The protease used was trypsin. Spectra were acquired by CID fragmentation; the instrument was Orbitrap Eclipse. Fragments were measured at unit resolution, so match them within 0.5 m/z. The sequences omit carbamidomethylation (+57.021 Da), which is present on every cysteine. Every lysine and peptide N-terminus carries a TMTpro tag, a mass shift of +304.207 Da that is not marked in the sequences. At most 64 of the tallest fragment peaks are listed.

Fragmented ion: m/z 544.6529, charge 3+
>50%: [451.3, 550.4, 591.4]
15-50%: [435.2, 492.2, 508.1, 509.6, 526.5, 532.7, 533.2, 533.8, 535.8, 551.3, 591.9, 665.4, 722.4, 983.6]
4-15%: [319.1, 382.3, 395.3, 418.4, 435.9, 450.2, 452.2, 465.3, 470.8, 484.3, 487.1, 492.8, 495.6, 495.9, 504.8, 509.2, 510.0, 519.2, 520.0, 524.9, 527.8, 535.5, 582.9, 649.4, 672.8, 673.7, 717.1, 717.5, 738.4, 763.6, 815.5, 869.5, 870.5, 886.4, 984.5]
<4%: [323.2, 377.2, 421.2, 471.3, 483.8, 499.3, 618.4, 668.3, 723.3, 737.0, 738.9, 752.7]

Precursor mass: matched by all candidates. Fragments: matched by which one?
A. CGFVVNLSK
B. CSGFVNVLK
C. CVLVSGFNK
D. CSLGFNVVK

D, CSLGFNVVK.

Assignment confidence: 99%
Assignments:
382.3	y4^2+
435.2	b5^2+
451.3	y1
452.2	y1 isotope
465.3	b1
484.3	y6^2+
492.2	b6^2+
550.4	y2
551.3	y2 isotope
591.4	b8^2+
649.4	y3
665.4	b3
722.4	b4
723.3	b4 isotope
763.6	y4
869.5	b5
870.5	b5 isotope
983.6	b6
984.5	b6 isotope